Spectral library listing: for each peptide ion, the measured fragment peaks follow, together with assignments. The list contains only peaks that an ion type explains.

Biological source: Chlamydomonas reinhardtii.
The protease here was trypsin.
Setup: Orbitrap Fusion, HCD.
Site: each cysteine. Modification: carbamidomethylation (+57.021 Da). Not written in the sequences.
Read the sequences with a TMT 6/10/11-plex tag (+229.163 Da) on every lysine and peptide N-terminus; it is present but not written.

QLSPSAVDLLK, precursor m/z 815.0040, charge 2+
  m/z:229.118, y:0.037, ion:internal-DL
  m/z:230.171, y:0.728, ion:cleaved tag
  m/z:272.125, y:0.048, ion:internal-SPS
  m/z:330.233, y:0.155, ion:a1
  m/z:358.229, y:0.598, ion:b1
  m/z:376.276, y:0.680, ion:y1
  m/z:443.318, y:0.109, ion:a2
  m/z:470.228, y:0.037, ion:internal-PSAVD
  m/z:471.313, y:0.550, ion:b2
  m/z:489.359, y:0.233, ion:y2
  m/z:530.347, y:0.081, ion:a3
  m/z:540.337, y:0.053, ion:b3-H2O
  m/z:558.345, y:0.777, ion:b3
  m/z:602.446, y:0.561, ion:y3
  m/z:637.388, y:0.039, ion:b4-H2O
  m/z:717.472, y:0.242, ion:y4
  m/z:742.427, y:0.083, ion:b5
  m/z:805.996, y:0.241, ion:precursor-H2O++
  m/z:806.491, y:0.445, ion:precursor-NH3++
  m/z:912.533, y:0.129, ion:b7
  m/z:974.614, y:0.129, ion:y7
  m/z:1010.546, y:0.035, ion:b8-NH3
  m/z:1027.563, y:0.615, ion:b8
  m/z:1053.647, y:0.038, ion:y8-H2O
  m/z:1071.663, y:1.000, ion:y8
  m/z:1140.651, y:0.229, ion:b9
  m/z:1158.695, y:0.504, ion:y9
  m/z:1253.740, y:0.235, ion:b10
  m/z:1271.775, y:0.448, ion:y10
Estimated probability: 99%